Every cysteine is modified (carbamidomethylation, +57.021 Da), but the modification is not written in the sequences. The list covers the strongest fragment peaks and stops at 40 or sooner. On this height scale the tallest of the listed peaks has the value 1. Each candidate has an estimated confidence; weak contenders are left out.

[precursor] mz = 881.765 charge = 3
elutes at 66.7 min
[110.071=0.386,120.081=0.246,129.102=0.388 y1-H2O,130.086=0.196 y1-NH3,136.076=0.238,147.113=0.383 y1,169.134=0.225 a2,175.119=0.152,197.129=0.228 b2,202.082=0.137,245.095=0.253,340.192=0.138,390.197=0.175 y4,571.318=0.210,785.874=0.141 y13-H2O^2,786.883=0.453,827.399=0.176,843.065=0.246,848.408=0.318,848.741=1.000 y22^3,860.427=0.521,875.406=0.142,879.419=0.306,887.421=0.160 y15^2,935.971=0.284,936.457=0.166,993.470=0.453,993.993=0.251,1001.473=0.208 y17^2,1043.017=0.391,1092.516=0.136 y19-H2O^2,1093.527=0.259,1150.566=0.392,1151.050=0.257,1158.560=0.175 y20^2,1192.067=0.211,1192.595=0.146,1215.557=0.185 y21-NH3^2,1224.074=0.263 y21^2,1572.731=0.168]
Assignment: VPMNTVDLGQPIEEW[Dioxidation]RDLQGGEK 35%
Neutral mass: 2642.273 Da

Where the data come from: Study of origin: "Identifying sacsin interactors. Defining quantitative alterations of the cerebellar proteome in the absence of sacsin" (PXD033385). Organisms in this study: Homo sapiens and Mus musculus. Experimental condition: strain: C57BL/6; material: cerebellum; genotype: wild type; extract: whole tissue lysate (8 M urea); method: Orbitrap Exploris 480. The protease here was trypsin. Ions fragmented via HCD.